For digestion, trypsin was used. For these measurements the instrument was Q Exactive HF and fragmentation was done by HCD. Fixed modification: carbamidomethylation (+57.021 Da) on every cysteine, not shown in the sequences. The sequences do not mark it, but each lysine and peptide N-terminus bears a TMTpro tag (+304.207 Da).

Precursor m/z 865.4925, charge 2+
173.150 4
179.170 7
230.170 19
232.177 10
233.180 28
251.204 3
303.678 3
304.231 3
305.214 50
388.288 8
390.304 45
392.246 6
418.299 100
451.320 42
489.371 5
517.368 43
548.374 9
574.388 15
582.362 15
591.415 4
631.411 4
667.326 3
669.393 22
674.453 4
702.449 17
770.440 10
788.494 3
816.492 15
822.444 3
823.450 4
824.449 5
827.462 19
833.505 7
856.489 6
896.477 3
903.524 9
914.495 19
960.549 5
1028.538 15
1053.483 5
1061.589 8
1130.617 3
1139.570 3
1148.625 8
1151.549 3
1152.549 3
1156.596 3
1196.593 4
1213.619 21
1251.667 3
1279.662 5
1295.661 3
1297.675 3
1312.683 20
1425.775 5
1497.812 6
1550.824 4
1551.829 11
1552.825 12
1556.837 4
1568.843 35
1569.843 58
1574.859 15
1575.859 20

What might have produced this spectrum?
IVGQNSGTSMK
Confidence in the match: near certain, 99%

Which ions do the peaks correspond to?
418.299 b1
305.214 intact tag
390.304 a1
517.368 b2
451.320 y1
669.393 y3
1213.619 y9
1312.683 y10
914.495 y6
827.462 y5
702.449 b4
816.492 b5
582.362 y2
1028.538 y7
574.388 b3
770.440 y4
903.524 b6
1061.589 b8
1148.625 b9
856.489 p-H2O++
489.371 a2
960.549 b7
1279.662 b10
674.453 a4
1196.593 y9-NH3
896.477 y6-H2O
1295.661 y10-NH3
788.494 a5
1130.617 b9-H2O
1139.570 y8-NH3
1156.596 y8
1251.667 a10

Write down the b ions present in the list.
b1, b2, b3, b4, b5, b6, b7, b8, b9 and b10.

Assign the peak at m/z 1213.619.
The peak at m/z 1213.619 belongs to y9, i.e. the last 9 residues (GQNSGTSMK), charge 1+.